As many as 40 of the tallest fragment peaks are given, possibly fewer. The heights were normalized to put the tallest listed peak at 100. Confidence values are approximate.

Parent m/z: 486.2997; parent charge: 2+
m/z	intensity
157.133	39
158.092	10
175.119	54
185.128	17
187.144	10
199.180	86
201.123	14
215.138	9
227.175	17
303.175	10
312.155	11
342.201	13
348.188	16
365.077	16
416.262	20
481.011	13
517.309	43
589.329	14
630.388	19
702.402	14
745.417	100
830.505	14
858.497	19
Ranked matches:
1) LLDLTLAGR [99%]
Modifications: none
Monoisotopic mass: 970.5811 Da
Mass error: +3.8 ppm
Share of listed intensity explained: 81%
Protein match: Succinylglutamate desuccinylase (astE, O50177)
Species: Pseudomonas aeruginosa
Neutral mass: 970.585 Da
Peak annotations: y_7 at 745.42 | a_2 at 199.18 | y_1 at 175.12 | y_5 at 517.31 | int(LA-CO) at 157.13 | y_4 at 416.26 | y_6 at 630.39 | y_8 at 858.50 | b_2 at 227.18 | int(LA) at 185.13 | b_3 at 342.20 | y_1-NH3 at 158.09 | int(LT-CO) at 187.14 | y_3 at 303.18 | int(LT) at 215.14

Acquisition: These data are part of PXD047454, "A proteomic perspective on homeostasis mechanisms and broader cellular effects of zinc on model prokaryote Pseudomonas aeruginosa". Sample: Pseudomonas aeruginosa PAO1. Recorded for this sample: material: cells; medium: M9 minimal medium; time: 16 h (mid-log phase). Digestion of the proteins employed trypsin. Spectrometer: Q Exactive.